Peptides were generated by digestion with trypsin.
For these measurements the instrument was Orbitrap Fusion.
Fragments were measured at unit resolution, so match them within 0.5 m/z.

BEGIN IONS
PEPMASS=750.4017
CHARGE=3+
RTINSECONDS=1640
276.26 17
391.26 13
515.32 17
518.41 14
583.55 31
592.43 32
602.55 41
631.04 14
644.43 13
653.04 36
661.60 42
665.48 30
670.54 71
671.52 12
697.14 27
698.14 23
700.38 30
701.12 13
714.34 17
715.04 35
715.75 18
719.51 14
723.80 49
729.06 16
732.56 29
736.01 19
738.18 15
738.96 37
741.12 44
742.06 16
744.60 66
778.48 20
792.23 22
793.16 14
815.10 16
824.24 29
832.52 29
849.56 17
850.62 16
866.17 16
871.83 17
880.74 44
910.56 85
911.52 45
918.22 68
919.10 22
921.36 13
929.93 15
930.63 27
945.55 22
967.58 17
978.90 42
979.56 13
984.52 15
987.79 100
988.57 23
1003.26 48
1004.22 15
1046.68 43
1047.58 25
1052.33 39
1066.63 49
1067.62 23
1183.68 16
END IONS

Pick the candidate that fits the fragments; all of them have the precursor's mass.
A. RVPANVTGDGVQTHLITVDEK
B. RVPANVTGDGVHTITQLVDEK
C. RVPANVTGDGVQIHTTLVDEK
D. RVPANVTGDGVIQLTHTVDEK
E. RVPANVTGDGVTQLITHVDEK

B, i.e. RVPANVTGDGVHTITQLVDEK. Compare the matched b and y ions: 14 for A, 19 for B, 15 for C, 14 for D and 14 for E.

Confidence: almost certain
Ion assignments: b19++ = 987.79; b9 = 910.56; y12++ = 670.54; precursor-H2O+++ = 744.60; b11 = 1066.63; b9 isotope = 911.52; b17++ = 880.74; y9 = 1046.68; b12++ = 602.55; b20++ = 1052.33; b13++ = 653.04; y10++ = 592.43; y19+++ = 665.48; b16++ = 824.24; y7 = 832.52; y9 isotope = 1047.58; b11 isotope = 1067.62; y8 = 945.55; b8-NH3 = 778.48; y2 = 276.26; b10 = 967.58; y6-NH3 = 714.34; b16-H2O++ = 815.10; y10 = 1183.68; b18++ = 929.93; y3 = 391.26